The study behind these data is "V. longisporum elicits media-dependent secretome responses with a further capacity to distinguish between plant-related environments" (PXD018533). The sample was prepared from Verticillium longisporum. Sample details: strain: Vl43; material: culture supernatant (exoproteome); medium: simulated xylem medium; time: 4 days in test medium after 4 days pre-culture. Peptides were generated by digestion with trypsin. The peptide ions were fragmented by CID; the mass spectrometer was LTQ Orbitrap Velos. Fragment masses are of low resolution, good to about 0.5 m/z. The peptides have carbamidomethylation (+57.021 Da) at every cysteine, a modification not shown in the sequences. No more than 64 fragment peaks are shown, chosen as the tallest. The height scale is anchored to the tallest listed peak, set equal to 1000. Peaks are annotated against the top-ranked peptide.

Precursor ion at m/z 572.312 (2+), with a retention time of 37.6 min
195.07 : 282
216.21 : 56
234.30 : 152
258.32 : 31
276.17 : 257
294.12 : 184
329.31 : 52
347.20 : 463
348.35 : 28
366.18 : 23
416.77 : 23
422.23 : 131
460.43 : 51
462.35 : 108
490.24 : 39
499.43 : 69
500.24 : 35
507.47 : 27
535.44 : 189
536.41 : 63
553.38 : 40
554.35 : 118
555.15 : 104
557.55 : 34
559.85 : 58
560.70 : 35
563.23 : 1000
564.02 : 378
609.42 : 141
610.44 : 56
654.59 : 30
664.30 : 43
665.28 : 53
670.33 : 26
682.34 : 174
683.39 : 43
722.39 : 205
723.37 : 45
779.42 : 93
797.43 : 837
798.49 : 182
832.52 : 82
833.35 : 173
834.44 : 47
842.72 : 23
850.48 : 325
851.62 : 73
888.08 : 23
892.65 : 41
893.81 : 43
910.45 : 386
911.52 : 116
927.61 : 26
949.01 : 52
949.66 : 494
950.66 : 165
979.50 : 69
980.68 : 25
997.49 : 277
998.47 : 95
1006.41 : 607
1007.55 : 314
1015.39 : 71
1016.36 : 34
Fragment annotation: b2 195.07, y2-H2O 216.21, y2 234.30, b3-H2O 276.17, b3 294.12, y3-H2O 329.31, y3 347.20, b4 422.23, y4 462.35, b5 535.44, b5+i 536.41, precursor-H2O²⁺ 563.23, y5 609.42, y5+i 610.44, b6-H2O 664.30, b6-NH3 665.28, b6 682.34, b6+i 683.39, y6 722.39, y6+i 723.37, b7-H2O 779.42, b7 797.43, b7+i 798.49, y7-H2O 832.52, y7-NH3 833.35, y7-NH3+i 834.44, y7 850.48, y7+i 851.62, b8 910.45, b8+i 911.52, y8 949.66, y8+i 950.66, b9-H2O 979.50, b9-H2O+i 980.68, b9 997.49, b9+i 998.47, y9 1006.41, y9+i 1007.55
Proposed peptide: HGVQIFDLSK
Match probability: 99%
PTMs: none | Chemical formula: C52H82N14O15 | Matched intensity: 85% | Bonds covered: 9 of 9 | Observed mass: 1142.609 Da | Order not shown by the fragments: none